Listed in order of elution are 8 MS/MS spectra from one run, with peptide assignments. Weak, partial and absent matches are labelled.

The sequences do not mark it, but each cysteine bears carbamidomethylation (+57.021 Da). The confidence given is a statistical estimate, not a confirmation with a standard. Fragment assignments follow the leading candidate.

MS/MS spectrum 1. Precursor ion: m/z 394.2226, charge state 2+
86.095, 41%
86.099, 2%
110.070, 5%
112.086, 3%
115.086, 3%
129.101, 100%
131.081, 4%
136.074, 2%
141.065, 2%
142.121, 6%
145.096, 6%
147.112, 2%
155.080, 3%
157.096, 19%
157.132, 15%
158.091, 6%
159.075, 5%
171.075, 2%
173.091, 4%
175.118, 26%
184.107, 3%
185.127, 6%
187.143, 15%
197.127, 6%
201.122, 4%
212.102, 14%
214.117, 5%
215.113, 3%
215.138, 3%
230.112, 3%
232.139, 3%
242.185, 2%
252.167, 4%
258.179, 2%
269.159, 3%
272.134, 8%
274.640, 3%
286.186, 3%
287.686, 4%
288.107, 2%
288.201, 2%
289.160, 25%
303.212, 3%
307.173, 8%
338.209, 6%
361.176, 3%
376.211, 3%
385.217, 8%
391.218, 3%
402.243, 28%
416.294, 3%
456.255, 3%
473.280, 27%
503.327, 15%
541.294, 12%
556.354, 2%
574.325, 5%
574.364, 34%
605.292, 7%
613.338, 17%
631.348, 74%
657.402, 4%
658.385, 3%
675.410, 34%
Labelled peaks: 86.095 is imm(L/I); 112.086 is imm(R-17); 129.101 is a2; 131.081 is GT-28 internal; 141.065 is GT-18 internal; 145.096 is TA-28 internal; 155.080 is TA-18 internal; 157.096 is b2; 157.132 is AL-28 internal; 158.091 is y1-17; 159.075 is GT internal; 173.091 is TA internal; 175.118 is y1; 185.127 is AL internal; 212.102 is GTA-18 internal; 214.117 is b3; 215.113 is y2-17; 230.112 is GTA internal; 232.139 is y2; 272.134 is y3-17; 289.160 is y3; 307.173 is y7-18^2; 385.217 is precursor-18^2; 402.243 is y4; 456.255 is y5-17; 473.280 is y5; 574.325 is y6; 631.348 is y7
Matches:
1) GVGTALGGR (confident)

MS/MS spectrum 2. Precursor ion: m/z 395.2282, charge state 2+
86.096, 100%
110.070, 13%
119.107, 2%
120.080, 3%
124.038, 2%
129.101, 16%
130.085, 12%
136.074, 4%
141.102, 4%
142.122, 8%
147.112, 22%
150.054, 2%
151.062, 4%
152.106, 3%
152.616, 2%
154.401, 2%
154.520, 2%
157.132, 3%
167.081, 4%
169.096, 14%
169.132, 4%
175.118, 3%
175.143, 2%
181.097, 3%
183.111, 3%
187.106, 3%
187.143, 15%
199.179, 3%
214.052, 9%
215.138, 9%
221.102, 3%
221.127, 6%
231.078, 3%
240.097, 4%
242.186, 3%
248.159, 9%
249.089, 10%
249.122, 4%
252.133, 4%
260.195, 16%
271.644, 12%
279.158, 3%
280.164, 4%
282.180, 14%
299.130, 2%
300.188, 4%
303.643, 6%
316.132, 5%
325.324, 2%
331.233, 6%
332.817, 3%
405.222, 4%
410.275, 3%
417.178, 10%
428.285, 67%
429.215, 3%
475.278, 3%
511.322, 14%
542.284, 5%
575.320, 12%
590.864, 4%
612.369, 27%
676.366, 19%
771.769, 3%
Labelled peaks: 86.096 is imm(L/I); 129.101 is y1-18; 130.085 is y1-17; 141.102 is PA-28 internal; 147.112 is y1; 169.096 is PA internal; 187.143 is a2; 215.138 is b2; 231.078 is TM(ox)-18 internal; 242.186 is y2-18; 249.089 is TM(ox) internal; 260.195 is y2; 282.180 is PAL internal; 316.132 is M(ox)PA internal; 331.233 is y3; 410.275 is y4-18; 417.178 is TM(ox)PA internal; 428.285 is y4; 429.215 is M(ox)PAL internal; 511.322 is y5-64; 575.320 is y5; 612.369 is y6-64; 676.366 is y6
Matches:
1) ITM(ox)PALK (confident)

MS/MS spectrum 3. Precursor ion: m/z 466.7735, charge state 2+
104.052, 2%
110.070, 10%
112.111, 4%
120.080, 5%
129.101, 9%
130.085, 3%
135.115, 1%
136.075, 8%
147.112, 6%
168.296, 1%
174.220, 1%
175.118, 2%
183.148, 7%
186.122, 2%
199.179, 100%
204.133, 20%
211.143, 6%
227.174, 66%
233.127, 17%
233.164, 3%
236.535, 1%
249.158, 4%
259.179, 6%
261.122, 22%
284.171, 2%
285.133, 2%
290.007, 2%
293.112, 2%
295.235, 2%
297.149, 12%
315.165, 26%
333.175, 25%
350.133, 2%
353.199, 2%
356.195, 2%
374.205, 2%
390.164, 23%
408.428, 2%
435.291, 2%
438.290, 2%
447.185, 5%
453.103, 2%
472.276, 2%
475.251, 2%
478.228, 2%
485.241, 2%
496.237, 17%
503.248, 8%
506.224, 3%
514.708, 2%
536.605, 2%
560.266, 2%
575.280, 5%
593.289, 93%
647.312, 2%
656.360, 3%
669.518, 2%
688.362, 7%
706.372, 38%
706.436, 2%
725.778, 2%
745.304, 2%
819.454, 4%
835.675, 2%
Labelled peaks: 129.101 is y1-18; 130.085 is y1-17; 136.075 is imm(Y); 147.112 is y1; 183.148 is LP-28 internal; 186.122 is y2-18; 199.179 is a2; 204.133 is y2; 211.143 is LP internal; 227.174 is b2; 233.127 is PY-28 internal; 261.122 is PY internal; 293.112 is YE internal; 297.149 is y5^2; 315.165 is y3-18; 333.175 is y3; 350.133 is YEG internal; 374.205 is LPY internal; 390.164 is PYE internal; 447.185 is PYEG internal; 478.228 is y4-18; 496.237 is y4; 503.248 is LPYE internal; 575.280 is y5-18; 593.289 is y5; 688.362 is y6-18; 706.372 is y6; 819.454 is y7
Matches:
1) LLLPYEGK (confident)

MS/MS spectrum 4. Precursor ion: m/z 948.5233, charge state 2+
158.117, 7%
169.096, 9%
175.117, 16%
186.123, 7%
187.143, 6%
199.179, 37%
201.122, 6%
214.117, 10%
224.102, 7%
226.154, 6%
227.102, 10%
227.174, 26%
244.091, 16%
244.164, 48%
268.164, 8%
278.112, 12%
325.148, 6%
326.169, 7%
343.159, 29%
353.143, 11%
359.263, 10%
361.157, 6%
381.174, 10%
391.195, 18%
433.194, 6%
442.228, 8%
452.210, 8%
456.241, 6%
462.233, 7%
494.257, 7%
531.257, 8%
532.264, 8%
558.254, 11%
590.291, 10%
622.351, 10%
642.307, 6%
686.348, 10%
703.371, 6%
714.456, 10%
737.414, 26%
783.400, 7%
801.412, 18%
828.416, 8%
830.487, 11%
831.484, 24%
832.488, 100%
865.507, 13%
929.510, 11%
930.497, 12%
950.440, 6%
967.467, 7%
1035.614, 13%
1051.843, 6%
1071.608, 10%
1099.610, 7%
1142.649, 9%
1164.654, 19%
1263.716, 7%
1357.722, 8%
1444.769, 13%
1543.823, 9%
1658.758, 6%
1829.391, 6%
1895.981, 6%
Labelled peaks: 199.179 is a2; 226.154 is y2-18; 227.174 is b2; 244.164 is y2; 325.148 is VNE-18 internal; 343.159 is VNE internal; 442.228 is VNEV internal; 456.241 is IVNE internal; 558.254 is PM(ox)AEL internal; 686.348 is y6-18; 737.414 is y7-64; 783.400 is y7-18; 801.412 is y7; 865.507 is y8-64; 929.510 is y8; 1035.614 is y10-64; 1099.610 is y10; 1164.654 is y11-64; 1263.716 is y12-64
Matches:
1) LIVNEVEAVKPM(ox)AELPK (fairly confident)

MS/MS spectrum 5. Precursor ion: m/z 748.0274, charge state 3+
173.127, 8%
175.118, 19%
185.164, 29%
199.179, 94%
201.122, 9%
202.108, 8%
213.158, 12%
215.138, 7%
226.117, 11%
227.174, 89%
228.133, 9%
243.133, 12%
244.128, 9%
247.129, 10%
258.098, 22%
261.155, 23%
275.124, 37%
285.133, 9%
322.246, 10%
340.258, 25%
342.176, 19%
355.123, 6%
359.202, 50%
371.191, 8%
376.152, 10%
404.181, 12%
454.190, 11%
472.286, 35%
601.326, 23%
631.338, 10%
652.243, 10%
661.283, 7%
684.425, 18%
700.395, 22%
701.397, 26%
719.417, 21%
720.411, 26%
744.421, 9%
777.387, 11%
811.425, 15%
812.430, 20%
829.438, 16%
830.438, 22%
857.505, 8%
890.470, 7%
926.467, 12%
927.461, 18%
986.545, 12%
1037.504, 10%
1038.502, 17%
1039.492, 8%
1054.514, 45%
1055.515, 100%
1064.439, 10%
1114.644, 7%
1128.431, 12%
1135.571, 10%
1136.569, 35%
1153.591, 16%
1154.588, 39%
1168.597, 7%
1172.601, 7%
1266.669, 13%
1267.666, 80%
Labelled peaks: 244.128 is y2-17; 247.129 is a2; 261.155 is y2; 275.124 is b2; 404.181 is b3-18; 631.338 is y5; 652.243 is b5; 744.421 is y6; 857.505 is y7; 986.545 is y8; 1064.439 is b9-64; 1114.644 is y9; 1128.431 is b9
Matches:
1) HHFDDM(ox)ETVKEILEQLNK (fairly confident)

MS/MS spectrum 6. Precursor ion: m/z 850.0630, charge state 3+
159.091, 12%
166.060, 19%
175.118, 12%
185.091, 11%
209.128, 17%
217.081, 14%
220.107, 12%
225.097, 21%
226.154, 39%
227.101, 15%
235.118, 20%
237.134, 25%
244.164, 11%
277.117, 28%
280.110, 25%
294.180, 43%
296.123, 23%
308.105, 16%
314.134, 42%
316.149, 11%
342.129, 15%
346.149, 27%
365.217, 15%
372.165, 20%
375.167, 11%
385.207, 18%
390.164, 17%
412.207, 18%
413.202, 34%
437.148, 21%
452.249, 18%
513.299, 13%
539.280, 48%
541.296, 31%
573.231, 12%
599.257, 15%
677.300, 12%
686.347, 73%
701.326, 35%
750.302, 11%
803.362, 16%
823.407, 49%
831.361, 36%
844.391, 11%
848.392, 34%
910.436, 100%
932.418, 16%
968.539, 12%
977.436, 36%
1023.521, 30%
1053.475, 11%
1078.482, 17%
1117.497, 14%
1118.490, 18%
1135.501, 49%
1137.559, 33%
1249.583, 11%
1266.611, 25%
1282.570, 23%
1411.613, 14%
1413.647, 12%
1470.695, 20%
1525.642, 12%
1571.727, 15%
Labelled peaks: 185.091 is PS internal; 209.128 is b2-17; 217.081 is SE internal; 225.097 is SH internal; 226.154 is b2; 277.117 is FE internal; 280.110 is CF-28 internal; 294.180 is y2; 296.123 is PSE-18 internal; 308.105 is CF internal; 314.134 is PSE internal; 316.149 is SEV internal; 365.217 is y3; 372.165 is SHF internal; 412.207 is y7^2; 413.202 is PSEV internal; 437.148 is CFE internal; 452.249 is y4; 513.299 is a5; 539.280 is y5; 541.296 is b5; 573.231 is PSEVC internal; 686.347 is y6; 701.326 is b6; 823.407 is y7; 831.361 is b7-17; 844.391 is precursor-17^3; 848.392 is b7; 910.436 is y8; 977.436 is b8; 1023.521 is y9; 1078.482 is b9; 1117.497 is b10-18; 1118.490 is y19^2; 1135.501 is b10; 1137.559 is y10; 1249.583 is y11-17; 1266.611 is y11; 1282.570 is b11; 1411.613 is b12; 1470.695 is y13; 1525.642 is b13
Matches:
1) KPSEVCFETGFENLSHFSSAFK (confident)

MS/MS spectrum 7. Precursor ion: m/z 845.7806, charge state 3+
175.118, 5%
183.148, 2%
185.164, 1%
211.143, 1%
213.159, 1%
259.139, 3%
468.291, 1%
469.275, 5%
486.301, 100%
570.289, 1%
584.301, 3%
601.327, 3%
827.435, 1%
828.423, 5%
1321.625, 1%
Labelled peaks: 185.164 is a2; 213.159 is b2; 1321.625 is y11
Matches:
1) LVLYNELGAIKDEAGLQEFERK (tentative)

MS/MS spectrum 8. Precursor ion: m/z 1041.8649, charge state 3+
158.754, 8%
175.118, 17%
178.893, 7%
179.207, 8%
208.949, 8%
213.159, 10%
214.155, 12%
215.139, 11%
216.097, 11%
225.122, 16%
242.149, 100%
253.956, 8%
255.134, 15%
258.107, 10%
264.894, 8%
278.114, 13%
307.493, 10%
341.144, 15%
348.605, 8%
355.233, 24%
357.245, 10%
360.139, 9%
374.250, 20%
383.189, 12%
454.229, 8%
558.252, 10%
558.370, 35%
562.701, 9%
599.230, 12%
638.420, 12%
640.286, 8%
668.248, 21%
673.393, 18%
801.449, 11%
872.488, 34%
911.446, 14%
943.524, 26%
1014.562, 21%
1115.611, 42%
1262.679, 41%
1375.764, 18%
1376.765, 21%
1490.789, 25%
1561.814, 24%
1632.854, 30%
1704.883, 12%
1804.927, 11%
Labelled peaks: 175.118 is y1; 214.155 is a2; 216.097 is NT internal; 225.122 is b2-17; 242.149 is b2; 258.107 is AAD internal; 278.114 is YN internal; 355.233 is b3; 360.139 is TEE internal; 374.250 is y3; 558.370 is y5; 673.393 is y6; 801.449 is y7; 872.488 is y8; 943.524 is y9; 1014.562 is y10; 1115.611 is y11; 1262.679 is y12; 1375.764 is y13; 1376.765 is y13+i; 1490.789 is y14; 1561.814 is y15; 1632.854 is y16; 1804.927 is y18
Matches:
1) IQIYNTTEEINTAAADLFTAAAQDAIAKR (confident)

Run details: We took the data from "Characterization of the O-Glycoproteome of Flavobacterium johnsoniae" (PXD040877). Source organism: Flavobacterium johnsoniae UW101. Conditions of this sample: strain: UW101; material: soluble fraction; extract: SDS-PAGE gel bands, trypsin digest. Digestion of the proteins employed trypsin. The instrument used was Orbitrap Fusion Lumos.